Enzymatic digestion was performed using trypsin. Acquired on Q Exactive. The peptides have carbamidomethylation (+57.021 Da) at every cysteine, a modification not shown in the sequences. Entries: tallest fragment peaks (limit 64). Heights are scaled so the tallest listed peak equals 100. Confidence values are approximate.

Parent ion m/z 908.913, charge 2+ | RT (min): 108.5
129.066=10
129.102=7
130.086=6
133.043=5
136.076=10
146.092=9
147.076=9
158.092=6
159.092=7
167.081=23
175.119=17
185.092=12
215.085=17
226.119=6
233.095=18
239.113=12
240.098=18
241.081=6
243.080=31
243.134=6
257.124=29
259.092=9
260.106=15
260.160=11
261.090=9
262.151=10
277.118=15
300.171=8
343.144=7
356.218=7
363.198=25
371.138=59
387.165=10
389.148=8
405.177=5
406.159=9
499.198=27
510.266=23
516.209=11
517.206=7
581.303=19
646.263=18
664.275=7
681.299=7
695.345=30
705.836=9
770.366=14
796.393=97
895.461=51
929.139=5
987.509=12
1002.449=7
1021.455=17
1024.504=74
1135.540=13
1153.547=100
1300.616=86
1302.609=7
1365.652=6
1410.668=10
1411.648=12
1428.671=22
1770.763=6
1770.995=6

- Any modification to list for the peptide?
  None to report.

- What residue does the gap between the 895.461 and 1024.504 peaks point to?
  The match is glutamate (E): gap 129.043, residue mass 129.043.

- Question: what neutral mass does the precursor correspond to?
  Take the m/z, subtract 1.00728, multiply what remains by 2, and you get 1815.811 Da.

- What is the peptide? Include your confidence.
  - EMQQFEEVTNAFTSR (0.99)

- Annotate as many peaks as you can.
  175.12 y1 | 262.15 y2 | 363.20 y3 | 510.27 y4 | 581.30 y5 | 695.35 y6 | 796.39 y7 | 895.46 y8 | 1024.50 y9 | 1153.55 y10 | 1300.62 y11 | 1428.67 y12 | 261.09 b2 | 389.15 b3 | 517.21 b4 | 664.28 b5 | 158.09 y1-17 | 1135.54 y10-18 | 1410.67 y12-18 | 1411.65 y12-17 | 705.84 y12-18^2+ | 243.08 b2-18 | 371.14 b3-18 | 499.20 b4-18 | 646.26 b5-18 | 233.10 a2 | 241.08 internal-EE-18 | 257.12 internal-QQ | 259.09 internal-EE | 260.11 internal-MQ | 277.12 internal-FE | 387.17 internal-QFE-18 | 405.18 internal-QFE | 406.16 internal-FEE